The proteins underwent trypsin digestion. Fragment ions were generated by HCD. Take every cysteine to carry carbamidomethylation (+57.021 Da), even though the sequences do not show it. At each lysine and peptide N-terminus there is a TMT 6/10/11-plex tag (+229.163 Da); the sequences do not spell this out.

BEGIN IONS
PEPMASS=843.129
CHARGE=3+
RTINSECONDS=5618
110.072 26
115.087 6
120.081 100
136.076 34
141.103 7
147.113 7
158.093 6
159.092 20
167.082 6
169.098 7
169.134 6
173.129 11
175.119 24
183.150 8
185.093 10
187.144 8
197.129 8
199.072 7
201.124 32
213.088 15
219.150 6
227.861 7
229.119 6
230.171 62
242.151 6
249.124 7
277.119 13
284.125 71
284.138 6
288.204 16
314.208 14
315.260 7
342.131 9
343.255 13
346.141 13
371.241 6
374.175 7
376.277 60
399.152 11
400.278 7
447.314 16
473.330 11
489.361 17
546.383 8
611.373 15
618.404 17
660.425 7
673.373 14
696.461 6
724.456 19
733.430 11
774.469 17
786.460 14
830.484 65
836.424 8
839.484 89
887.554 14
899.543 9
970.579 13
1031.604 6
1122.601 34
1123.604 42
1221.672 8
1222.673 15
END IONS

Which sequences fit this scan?
LGPGGLDPADVFESLPDELK - 99%

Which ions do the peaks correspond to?
120.08: Imm-F; 141.10: PA-28 internal; 169.10: PA internal; 173.13: SL-28 internal; 185.09: DP-28 internal; 201.12: SL internal; 213.09: DP internal; 229.12: LD internal; 230.17: whole tag; 249.12: FE-28 internal; 277.12: FE internal; 284.13: DPA internal; 315.26: a1; 342.13: PDE internal; 343.26: b1; 376.28: y1; 399.15: DPAD internal; 400.28: b2; 489.36: y2; 611.37: b5; 618.40: y3; 696.46: a6; 724.46: b6; 733.43: y4; 830.48: y5; 839.48: b7; 1122.60: b10; 1123.60: b10 13C; 1221.67: b11

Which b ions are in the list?
b1, b2, b5, b6, b7, b10 and b11.